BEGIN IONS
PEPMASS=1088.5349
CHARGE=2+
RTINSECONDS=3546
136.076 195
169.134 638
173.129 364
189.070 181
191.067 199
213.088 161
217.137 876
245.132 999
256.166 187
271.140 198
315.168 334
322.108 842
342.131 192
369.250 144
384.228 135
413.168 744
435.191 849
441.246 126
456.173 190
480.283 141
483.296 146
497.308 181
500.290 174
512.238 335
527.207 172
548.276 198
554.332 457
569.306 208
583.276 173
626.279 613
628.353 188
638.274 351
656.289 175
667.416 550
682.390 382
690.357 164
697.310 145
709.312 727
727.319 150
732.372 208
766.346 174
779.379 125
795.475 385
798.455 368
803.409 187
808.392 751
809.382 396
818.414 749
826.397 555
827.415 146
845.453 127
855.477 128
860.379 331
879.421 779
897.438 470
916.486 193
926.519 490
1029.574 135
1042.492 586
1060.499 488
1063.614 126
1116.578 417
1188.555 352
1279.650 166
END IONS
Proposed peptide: SINPDEAVAYGAAVQAAILMGD, 0.99
PTMs: none
Monoisotopic mass: 2175.0518 Da
Precursor error: +1.6 ppm
Share of listed intensity explained: 65%
Backbone bonds with an ion: 13 of 21
Observed mass: 2175.055 Da
Peak annotations: 136.076 (imm Y); 173.129 (a2); 189.070 (int MG); 191.067 (y2); 213.088 (int PD); 217.137 (int LM-CO); 245.132 (int LM); 256.166 (int AAI); 271.140 (int QAA); 315.168 (b3); 322.108 (y3); 342.131 (int PDE); 369.250 (int AAIL); 384.228 (int QAAI); 413.168 (int PDEA); 435.191 (y4); 456.173 (int NPDE); 512.238 (int PDEAV); 548.276 (y5); 583.276 (int PDEAVA); 638.274 (b6-H2O); 656.289 (b6); 690.357 (y7); 709.312 (b7-H2O); 727.319 (b7); 808.392 (b8-H2O); 818.414 (y8); 826.397 (b8); 879.421 (b9-H2O); 897.438 (b9); 1042.492 (b10-H2O); 1060.499 (b10); 1116.578 (y12); 1188.555 (b12); 1279.650 (y13)

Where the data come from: Sample from Homo sapiens. Peptide fragmentation: HCD.